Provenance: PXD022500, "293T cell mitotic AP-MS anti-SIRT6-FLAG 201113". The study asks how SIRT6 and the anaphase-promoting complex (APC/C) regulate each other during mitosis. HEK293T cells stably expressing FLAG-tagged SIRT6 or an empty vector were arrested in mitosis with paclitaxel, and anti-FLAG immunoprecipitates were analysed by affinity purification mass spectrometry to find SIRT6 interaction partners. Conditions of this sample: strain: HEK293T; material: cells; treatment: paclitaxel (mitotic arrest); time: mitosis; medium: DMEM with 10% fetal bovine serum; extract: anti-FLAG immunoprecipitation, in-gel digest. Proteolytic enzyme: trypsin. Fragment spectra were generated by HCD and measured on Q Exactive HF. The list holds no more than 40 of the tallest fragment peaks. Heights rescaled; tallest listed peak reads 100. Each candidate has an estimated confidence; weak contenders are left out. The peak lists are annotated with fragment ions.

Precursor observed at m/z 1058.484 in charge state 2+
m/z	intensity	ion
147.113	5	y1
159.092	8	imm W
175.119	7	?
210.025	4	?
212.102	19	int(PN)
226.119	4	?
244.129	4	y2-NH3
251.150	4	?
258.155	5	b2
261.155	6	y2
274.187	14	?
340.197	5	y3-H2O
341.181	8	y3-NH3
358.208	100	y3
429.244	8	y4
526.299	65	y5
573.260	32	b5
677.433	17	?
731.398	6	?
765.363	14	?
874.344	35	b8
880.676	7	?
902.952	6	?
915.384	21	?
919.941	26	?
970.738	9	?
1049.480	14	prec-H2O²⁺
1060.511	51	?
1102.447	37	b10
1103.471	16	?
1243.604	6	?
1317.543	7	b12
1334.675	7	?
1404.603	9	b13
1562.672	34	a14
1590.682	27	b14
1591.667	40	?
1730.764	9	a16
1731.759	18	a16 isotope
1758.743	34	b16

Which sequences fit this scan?
TRAEDEGDLDTNSWPAPNK, probability 0.99

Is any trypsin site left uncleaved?
The peptide has 1, after R2.